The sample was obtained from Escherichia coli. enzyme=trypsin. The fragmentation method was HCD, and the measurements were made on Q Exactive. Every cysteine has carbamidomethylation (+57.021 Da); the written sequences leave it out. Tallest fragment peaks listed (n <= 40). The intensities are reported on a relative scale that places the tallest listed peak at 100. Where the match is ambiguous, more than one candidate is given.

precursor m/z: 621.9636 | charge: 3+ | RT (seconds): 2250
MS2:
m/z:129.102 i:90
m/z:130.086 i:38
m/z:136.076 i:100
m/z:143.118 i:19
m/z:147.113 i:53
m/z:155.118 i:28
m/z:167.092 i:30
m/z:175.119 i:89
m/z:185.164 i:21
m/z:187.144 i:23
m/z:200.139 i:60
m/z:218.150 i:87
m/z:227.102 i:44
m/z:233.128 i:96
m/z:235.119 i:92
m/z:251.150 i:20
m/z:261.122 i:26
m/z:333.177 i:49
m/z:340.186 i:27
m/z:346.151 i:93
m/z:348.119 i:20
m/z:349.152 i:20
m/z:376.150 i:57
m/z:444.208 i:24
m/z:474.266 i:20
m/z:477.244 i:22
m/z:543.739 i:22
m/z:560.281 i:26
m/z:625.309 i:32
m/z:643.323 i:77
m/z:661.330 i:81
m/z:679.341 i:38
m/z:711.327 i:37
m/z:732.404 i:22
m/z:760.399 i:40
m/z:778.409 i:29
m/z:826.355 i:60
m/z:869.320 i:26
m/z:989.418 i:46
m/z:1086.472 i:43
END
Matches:
1. HPEITTVPYDSYQN[+0.9840]AK, 99%
Molecular formula: C83H122N20O29
Calculated monoisotopic mass: 1862.8687 Da
Mass error: +0.2 ppm
Intensity explained: 77%
Measured neutral mass: 1862.869 Da
Order taken from the database: H1-P2, E3-I4, S11-Q13
Fragment matches: y1-H2O (129.102), y1-NH3 (130.086), imm. Y (136.076), y1 (147.113), y3++ (167.092), y2-H2O (200.139), y2 (218.150), internal PE (227.102), internal PY-CO (233.128), b2 (235.119), internal PY (261.122), y3 (333.177), internal PEI (340.186), b3-H2O (346.151), internal PYD (376.150), y4-NH3 (444.208), b4 (477.244), y9++ (543.739), b5-H2O (560.281), b6-H2O (661.330), b6 (679.341), y6 (711.327), b7-H2O (760.399), b7 (778.409), y7 (826.355), y8 (989.418), y9 (1086.472)